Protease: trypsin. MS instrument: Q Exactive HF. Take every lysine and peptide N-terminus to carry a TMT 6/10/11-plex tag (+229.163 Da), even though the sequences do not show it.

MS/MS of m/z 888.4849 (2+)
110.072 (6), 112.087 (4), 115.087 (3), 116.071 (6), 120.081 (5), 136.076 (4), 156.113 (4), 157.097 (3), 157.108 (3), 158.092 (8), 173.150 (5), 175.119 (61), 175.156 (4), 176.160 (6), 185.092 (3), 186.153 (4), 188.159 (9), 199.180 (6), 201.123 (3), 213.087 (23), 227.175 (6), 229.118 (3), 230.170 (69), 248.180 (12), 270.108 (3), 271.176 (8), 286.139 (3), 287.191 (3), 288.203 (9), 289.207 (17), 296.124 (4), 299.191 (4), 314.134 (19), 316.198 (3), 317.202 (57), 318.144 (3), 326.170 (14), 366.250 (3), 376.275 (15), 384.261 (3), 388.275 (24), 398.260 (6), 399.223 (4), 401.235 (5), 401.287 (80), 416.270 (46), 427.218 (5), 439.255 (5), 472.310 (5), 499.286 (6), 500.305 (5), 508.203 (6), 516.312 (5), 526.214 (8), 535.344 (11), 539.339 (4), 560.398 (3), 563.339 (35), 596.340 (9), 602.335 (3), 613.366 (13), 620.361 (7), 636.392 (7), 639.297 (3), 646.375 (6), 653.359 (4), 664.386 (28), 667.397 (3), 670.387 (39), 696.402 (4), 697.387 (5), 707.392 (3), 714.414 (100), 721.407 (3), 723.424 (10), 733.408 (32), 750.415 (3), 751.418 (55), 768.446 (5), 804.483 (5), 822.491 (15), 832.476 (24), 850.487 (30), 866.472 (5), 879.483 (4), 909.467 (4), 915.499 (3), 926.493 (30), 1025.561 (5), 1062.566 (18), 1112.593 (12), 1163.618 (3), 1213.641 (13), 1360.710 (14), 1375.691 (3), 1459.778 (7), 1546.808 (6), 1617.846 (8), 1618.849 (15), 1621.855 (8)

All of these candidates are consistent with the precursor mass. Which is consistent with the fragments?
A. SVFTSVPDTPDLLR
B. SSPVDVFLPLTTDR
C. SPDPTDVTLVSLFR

Option A: SVFTSVPDTPDLLR.

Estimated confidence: very strong
Ion assignments:
* 714.414 = y6
* 401.287 = y3
* 230.170 = whole tag
* 175.119 = y1
* 317.202 = b1
* 751.418 = b5
* 416.270 = b2
* 563.339 = b3
* 733.408 = b5-H2O
* 850.487 = b6
* 926.493 = y8
* 664.386 = b4
* 388.275 = a2
* 832.476 = b6-H2O
* 213.087 = int. PD
* 314.134 = int. PDT
* 1062.566 = b8
* 289.207 = a1
* 822.491 = a6
* 326.170 = int. PDL
* 1360.710 = y12
* 613.366 = y5
* 1213.641 = y11
* 1112.593 = y10
* 535.344 = a3
* 723.424 = a5
* 288.203 = y2
* 596.340 = y5-NH3
* 271.176 = y2-NH3
* 158.092 = y1-NH3
* 526.214 = int. PDTPD
* 636.392 = a4
* 1459.778 = y13
* 646.375 = b4-H2O
* 199.180 = int. LL-CO
* 398.260 = b2-H2O
* 499.286 = y4-NH3
* 227.175 = int. LL
* 120.081 = imm(F)
* 697.387 = y6-NH3
* 427.218 = int. TPDL
* 439.255 = int. PDLL
* 1025.561 = y9
* 516.312 = y4
* 296.124 = int. PDT-H2O
* 112.087 = imm(R-NH3)
* 909.467 = y8-NH3
* 696.402 = y6-H2O
* 879.483 = precursor-H2O²⁺
* 201.123 = int. DL-CO
* 185.092 = int. PD-CO
* 384.261 = y3-NH3
* 157.108 = y1-H2O
* 1163.618 = b9
* 229.118 = int. DL
* 1375.691 = b11
* 639.297 = int. PDTPDL